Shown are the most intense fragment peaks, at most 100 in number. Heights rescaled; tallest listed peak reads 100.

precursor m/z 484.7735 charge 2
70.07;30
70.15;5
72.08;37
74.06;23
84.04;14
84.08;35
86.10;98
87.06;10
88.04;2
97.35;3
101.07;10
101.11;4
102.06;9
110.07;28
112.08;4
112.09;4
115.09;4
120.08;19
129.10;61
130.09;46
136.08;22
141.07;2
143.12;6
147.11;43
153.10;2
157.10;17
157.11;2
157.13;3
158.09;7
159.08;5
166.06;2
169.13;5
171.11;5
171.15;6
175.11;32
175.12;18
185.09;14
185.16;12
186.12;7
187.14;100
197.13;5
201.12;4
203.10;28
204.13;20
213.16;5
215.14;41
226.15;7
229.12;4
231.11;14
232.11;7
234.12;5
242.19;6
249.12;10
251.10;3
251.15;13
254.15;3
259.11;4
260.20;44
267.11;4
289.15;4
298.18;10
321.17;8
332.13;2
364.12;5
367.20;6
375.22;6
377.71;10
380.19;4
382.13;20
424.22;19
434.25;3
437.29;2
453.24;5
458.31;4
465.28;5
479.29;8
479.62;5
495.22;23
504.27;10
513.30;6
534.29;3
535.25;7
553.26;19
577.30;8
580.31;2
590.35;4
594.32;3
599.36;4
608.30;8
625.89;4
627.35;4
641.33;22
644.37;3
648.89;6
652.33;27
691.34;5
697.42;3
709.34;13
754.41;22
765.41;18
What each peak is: y1 = 147.11, y2 = 260.20, y3 = 375.22, y4 = 504.27, y5 = 641.33, y5^2 = 321.17, y6 = 754.41, y6^2 = 377.71, y7^2 = 434.25, b2 = 215.14, b4 = 465.28, b5 = 594.32, y1-H2O = 129.10, y1-NH3 = 130.09, y2-H2O = 242.19, b2-H2O = 197.13, b6-H2O = 691.34, a1 = 74.06, a2 = 187.14, a4 = 437.29, int. DL-CO = 201.12, int. DL = 229.12, int. LH = 251.15, int. HE = 267.11, int. HED-H2O = 364.12, int. LHE = 380.19, int. HED = 382.13, int. LHED = 495.22, imm E-H2O = 84.04, imm K-NH3 = 84.08, imm L/I = 86.10, imm D = 88.04, imm K = 101.11, imm E = 102.06, imm H = 110.07
Ranking: {"TLLHEDLK": "99%"}
Error: -1.4 ppm
Explained intensity: 55%
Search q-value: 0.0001
Source protein: Small ribosomal subunit protein uS3 (rpsC, Q2RFQ3)
Residues: 30-37
Protein's organism: Moorella thermoacetica
Observed mass: 967.532 Da
Order taken from the database: none
Likely also present: TTIVEGYGK (2+), giving b2 = 203.10, y2 = 204.13, y3 = 367.20, y4 = 424.22, y5 = 553.26, y6 = 652.33, y7 = 765.41

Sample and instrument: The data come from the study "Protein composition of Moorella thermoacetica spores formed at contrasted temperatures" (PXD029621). The sample originates from Moorella thermoacetica ATCC 39073. Protein cleavage by trypsin. MS2 spectra: HCD, acquired on Exactive Plus.